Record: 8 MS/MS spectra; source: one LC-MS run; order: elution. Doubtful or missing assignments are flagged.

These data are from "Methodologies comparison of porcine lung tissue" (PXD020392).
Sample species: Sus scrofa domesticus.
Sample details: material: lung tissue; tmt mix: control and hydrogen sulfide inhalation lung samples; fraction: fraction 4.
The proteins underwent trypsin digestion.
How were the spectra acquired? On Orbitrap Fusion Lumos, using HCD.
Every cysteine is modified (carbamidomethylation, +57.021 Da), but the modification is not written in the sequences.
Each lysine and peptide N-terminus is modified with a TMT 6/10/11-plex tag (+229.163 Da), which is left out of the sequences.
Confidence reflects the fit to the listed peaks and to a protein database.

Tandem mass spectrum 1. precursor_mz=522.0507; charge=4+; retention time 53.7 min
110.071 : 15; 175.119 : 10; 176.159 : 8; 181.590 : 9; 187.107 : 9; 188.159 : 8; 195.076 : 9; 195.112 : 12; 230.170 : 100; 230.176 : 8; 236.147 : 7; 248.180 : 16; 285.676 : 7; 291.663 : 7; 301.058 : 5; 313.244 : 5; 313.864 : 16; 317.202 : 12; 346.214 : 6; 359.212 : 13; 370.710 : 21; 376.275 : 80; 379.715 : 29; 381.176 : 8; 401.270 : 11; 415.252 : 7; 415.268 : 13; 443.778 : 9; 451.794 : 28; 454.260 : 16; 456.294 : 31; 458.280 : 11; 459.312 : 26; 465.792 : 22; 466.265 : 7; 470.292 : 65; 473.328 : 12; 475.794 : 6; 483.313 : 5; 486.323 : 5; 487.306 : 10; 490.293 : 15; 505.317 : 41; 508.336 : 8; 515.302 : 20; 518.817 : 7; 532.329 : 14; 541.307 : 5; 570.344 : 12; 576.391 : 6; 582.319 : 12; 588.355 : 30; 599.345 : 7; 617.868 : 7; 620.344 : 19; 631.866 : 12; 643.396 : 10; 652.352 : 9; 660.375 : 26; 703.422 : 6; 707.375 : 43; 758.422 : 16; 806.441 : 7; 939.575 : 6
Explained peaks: 376.275 y1 +K, 652.352 y3 +EM[Oxidation], 317.202 b1 +S, 454.260 b2 +H, 582.319 b3 +Q, 291.663 b3(2+), 939.575 b4 +K, 470.292 b4(2+), 313.864 b4(3+), 518.817 b5(2+) +P, 346.214 b5(3+), 631.866 b7(2+) +PE, 660.375 b8(2+) +G, 459.312 y2-CH4SO, 588.355 y3-CH4SO, 381.176 PPEG internal, 110.071 imm. H, 230.170 whole tag
ID: SHQKPPEGIEM[Oxidation]K isolated at M+1
How sure: very likely, 85%
Alternatives: SHQKPPEGIM[Oxidation]EK isolated at M+1 - long shot, 15%

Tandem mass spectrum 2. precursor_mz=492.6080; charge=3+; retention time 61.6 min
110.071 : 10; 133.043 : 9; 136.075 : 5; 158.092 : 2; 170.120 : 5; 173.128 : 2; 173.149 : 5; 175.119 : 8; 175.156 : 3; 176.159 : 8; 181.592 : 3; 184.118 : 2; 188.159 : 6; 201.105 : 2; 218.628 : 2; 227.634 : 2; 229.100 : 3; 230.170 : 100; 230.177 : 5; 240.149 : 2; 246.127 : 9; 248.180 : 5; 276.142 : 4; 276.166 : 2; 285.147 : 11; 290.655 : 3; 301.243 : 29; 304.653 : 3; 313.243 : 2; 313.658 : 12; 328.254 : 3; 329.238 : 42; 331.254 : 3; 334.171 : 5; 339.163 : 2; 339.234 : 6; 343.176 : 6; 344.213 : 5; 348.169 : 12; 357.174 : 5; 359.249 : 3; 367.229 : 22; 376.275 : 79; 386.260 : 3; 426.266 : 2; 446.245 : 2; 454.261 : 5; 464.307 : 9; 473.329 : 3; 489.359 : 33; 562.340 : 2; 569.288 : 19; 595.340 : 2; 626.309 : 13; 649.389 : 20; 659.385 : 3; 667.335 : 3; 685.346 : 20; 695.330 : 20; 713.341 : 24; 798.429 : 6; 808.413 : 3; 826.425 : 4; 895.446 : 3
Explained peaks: 376.275 y1 +K, 489.359 y2 +I, 649.389 y3 +C, 367.229 b1 +H, 184.118 b1(2+), 454.261 b2 +S, 227.634 b2(2+), 569.288 b3 +D, 285.147 b3(2+), 626.309 b4 +G, 313.658 b4(2+), 713.341 b5 +S, 357.174 b5(2+), 826.425 b6 +L, 359.249 y1-NH3, 218.628 b2-H2O(2+), 276.142 b3-H2O(2+), 304.653 b4-H2O(2+), 695.330 b5-H2O, 348.169 b5-H2O(2+), 808.413 b6-H2O, 339.234 a1, 426.266 a2, 685.346 a5, 798.429 a6, 110.071 imm. H, 133.043 imm. C(cam), 230.170 whole tag
ID: HSDGSLCIK isolated at M+1
How sure: near certain, 99%
Alternatives: none

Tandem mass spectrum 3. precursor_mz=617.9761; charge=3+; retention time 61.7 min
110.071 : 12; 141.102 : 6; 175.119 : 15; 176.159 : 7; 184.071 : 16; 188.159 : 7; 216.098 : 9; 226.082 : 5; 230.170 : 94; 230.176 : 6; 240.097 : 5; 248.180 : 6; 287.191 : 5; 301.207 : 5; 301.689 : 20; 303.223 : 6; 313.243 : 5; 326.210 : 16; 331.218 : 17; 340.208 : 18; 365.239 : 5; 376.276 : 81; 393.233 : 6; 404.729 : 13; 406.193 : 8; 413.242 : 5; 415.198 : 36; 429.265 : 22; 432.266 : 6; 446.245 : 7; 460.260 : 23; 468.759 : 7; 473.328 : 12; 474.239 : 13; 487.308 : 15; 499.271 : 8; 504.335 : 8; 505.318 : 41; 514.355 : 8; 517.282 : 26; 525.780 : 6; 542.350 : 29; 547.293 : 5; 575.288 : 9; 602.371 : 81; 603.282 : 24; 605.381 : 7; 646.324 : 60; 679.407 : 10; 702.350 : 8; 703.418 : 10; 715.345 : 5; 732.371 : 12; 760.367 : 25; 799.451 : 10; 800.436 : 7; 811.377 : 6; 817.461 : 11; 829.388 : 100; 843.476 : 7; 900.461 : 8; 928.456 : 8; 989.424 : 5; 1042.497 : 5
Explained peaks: 376.276 y1 +K, 504.335 y2 +Q, 605.381 y3 +T, 575.288 y8(2+), 474.239 b2 +ED, 603.282 b3 +E, 702.350 b4 +V, 989.424 b7 +DGD, 487.308 y2-NH3, 331.218 a1, 446.245 a2, 230.170 whole tag
ID: EDEVDGDEQTQK isolated at M+1
How sure: near certain, 99%
Alternatives: none

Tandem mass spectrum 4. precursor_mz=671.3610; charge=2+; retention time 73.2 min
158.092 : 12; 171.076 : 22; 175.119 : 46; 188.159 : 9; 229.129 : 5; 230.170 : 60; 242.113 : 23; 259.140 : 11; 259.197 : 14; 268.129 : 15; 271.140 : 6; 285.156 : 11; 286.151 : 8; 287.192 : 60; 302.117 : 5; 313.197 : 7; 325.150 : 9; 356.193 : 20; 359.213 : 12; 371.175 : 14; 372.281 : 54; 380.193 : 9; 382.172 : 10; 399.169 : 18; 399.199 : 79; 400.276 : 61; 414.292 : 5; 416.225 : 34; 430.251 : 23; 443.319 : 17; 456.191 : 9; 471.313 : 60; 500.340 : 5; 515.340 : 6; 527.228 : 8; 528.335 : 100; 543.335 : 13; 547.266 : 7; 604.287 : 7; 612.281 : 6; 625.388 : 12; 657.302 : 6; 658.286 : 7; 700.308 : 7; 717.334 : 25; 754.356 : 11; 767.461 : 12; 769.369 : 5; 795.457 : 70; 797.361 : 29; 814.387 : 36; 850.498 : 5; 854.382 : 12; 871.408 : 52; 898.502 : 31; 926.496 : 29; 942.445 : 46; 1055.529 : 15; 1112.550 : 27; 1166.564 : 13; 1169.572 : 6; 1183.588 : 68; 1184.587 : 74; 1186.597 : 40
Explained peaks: 175.119 y1 +R, 416.225 y4 +P[Oxidation]GA, 547.266 y5 +M, 604.287 y6 +G, 717.334 y7 +P[Oxidation], 814.387 y8 +P, 871.408 y9 +G, 942.445 y10 +A, 1055.529 y11 +L, 287.192 b1 +G, 400.276 b2 +L, 471.313 b3 +A, 528.335 b4 +G, 625.388 b5 +P, 795.457 b7 +P[Oxidation]G, 926.496 b8 +M, 158.092 y1-NH3, 229.129 y2-NH3, 286.151 y3-NH3, 399.199 y4-NH3, 700.308 y7-NH3, 797.361 y8-NH3, 854.382 y9-NH3, 259.197 a1, 372.281 a2, 443.319 a3, 500.340 a4, 767.461 a7, 898.502 a8, 171.076 P[Oxidation]G internal, 242.113 P[Oxidation]GA internal, 268.129 GPP[Oxidation] internal, 302.117 P[Oxidation]GM internal, 325.150 GPP[Oxidation]G internal, 399.169 PP[Oxidation]GM internal, 230.170 whole tag
ID: GLAGPP[Oxidation]GMP[Oxidation]GAR
How sure: likely, 75%
Alternatives: none

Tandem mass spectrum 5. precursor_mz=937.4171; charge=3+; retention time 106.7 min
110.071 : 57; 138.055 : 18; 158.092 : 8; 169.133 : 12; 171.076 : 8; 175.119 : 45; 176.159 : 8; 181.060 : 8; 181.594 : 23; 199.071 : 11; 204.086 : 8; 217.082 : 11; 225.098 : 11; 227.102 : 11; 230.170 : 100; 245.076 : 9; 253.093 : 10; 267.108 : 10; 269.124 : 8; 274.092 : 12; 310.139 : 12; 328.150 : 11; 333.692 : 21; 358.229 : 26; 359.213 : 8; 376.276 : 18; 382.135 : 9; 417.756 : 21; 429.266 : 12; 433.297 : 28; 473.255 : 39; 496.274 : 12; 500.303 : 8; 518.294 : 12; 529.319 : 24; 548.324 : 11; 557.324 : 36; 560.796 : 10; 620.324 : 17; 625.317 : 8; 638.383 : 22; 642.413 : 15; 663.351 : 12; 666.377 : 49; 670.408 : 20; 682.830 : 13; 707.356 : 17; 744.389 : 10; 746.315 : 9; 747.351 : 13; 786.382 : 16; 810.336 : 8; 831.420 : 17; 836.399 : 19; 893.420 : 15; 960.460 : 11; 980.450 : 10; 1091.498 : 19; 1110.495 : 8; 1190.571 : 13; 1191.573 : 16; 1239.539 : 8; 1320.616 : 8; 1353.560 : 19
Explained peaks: 175.119 y1 +R, 518.294 y4 +TLE, 744.389 y6 +PE, 831.420 y7 +S, 960.460 y8 +E, 1091.498 y9 +M, 1190.571 y10 +V, 358.229 b1 +Q, 473.255 b2 +D, 620.324 b3 +F, 707.356 b4 +S, 836.399 b5 +E, 893.420 b6 +G, 980.450 b7 +S, 1353.560 b10 +EED, 810.336 b12(2+) +HE, 158.092 y1-NH3, 310.139 PET-H2O internal, 328.150 PET internal, 382.135 EDH internal, 110.071 imm. H, 230.170 whole tag, 1191.573 y10 isotope
ID: QDFSEGSEEDHEVMESPETLER isolated at M+1
How sure: near certain, 99%
Alternatives: none

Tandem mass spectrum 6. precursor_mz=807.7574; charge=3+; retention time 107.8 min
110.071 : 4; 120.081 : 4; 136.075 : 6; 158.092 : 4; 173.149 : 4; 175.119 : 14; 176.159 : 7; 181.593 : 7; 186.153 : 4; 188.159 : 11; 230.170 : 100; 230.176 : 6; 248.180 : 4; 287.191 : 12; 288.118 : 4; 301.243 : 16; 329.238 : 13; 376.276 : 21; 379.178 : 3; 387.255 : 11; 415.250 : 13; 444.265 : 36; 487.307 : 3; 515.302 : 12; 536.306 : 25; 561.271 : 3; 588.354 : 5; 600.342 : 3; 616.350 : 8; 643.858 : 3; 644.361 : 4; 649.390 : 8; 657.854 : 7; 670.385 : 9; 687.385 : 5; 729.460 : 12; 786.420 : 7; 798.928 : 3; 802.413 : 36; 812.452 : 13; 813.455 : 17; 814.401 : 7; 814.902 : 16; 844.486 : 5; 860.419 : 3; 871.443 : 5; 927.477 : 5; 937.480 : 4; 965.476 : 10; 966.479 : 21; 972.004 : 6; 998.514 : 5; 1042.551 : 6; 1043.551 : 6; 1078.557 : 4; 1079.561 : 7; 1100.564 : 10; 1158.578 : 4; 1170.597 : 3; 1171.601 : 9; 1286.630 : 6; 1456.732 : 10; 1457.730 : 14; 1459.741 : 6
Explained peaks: 175.119 y1 +R, 729.460 y6, 844.486 y7 +D, 287.191 b1 +G, 415.250 b2 +Q, 600.342 b7(2+), 657.854 b8(2+) +D, 158.092 y1-NH3, 1042.551 y9-CH4SO, 387.255 a2, 230.170 whole tag, 1043.551 y9-CH4SO isotope
ID: GQPSNKEDM[Oxidation]DDLLSQLR isolated at M+1
How sure: very likely, 85%
Alternatives: none

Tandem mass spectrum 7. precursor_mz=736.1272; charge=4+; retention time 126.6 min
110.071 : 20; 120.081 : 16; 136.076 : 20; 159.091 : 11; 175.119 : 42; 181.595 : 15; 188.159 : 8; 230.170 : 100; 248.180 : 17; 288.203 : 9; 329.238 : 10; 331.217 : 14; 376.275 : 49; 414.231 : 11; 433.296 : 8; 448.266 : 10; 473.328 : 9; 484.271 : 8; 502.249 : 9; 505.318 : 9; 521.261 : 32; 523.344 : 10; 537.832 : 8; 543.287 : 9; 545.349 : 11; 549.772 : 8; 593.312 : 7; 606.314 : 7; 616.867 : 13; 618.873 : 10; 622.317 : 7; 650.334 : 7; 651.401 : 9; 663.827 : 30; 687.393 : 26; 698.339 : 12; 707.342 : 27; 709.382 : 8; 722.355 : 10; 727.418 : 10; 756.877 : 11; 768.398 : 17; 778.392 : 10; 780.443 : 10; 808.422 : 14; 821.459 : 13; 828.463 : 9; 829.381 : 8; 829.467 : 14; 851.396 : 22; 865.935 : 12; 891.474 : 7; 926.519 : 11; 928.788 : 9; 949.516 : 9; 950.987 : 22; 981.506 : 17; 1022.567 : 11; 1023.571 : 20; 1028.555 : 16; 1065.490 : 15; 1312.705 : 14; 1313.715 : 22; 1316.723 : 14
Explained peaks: 175.119 y1 +R, 543.287 y5, 768.398 y7 +PQ, 981.506 y9 +NV, 808.422 y15(2+), 865.935 y16(2+) +D, 950.987 y18(2+) +GI, 521.261 b7(2+), 549.772 b8(2+) +G, 606.314 b9(2+) +I, 663.827 b10(2+) +D, 707.342 b11(2+) +S, 756.877 b12(2+) +V, 484.271 b2-NH3, 709.382 b4-NH3, 698.339 b11-H2O(2+), 230.170 whole tag
ID: DRPQEADGIDSVIVVDNVPQVGPDR and a sodium ion in place of a proton (+21.982 Da), position not fixed by the fragments
How sure: toss-up, 40%
Alternatives: none

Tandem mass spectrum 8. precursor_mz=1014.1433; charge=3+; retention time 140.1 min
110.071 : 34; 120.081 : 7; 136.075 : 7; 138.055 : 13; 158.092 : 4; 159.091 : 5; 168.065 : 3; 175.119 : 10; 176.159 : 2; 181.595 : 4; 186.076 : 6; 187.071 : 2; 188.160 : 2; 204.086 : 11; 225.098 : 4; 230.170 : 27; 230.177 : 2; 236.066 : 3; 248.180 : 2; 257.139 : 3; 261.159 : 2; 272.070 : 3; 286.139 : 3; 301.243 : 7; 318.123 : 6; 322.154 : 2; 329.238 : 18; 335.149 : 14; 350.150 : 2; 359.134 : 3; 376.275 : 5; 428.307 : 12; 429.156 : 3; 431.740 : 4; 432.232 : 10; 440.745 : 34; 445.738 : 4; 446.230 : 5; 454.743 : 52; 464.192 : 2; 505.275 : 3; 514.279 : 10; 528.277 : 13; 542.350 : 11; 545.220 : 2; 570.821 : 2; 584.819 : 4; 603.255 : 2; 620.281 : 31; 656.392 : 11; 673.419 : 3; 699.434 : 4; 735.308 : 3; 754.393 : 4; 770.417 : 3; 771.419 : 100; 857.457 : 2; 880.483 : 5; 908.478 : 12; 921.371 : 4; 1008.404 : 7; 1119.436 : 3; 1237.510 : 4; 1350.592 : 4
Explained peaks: 175.119 y1 +R, 335.149 y2 +C, 464.192 y3 +E, 620.281 y5 +GV, 735.308 y6 +D, 921.371 y8 +GE, 1008.404 y9 +S, 1237.510 y11 +TQ, 1350.592 y12 +I, 329.238 b1 +V, 428.307 b2 +V, 542.350 b3 +N, 656.392 b4 +N, 771.419 b5 +D, 908.478 b6 +H, 454.743 b6(2+), 528.277 b7(2+) +F, 584.819 b8(2+) +L, 158.092 y1-NH3, 318.123 y2-NH3, 603.255 y5-NH3, 1119.436 y10-NH3, 754.393 b5-NH3, 445.738 b6-H2O(2+), 446.230 b6-NH3(2+), 301.243 a1, 880.483 a6, 187.071 GE internal, 261.159 FL internal, 286.139 GDI internal, 322.154 YW-CO internal, 350.150 YW internal, 359.134 WGD internal, 110.071 imm. H, 120.081 imm. F, 136.075 imm. Y, 159.091 imm. W, 230.170 whole tag
ID: VVNNDHFLYWGDITQSGEDGVECR isolated at M+1
How sure: near certain, 99%
Alternatives: none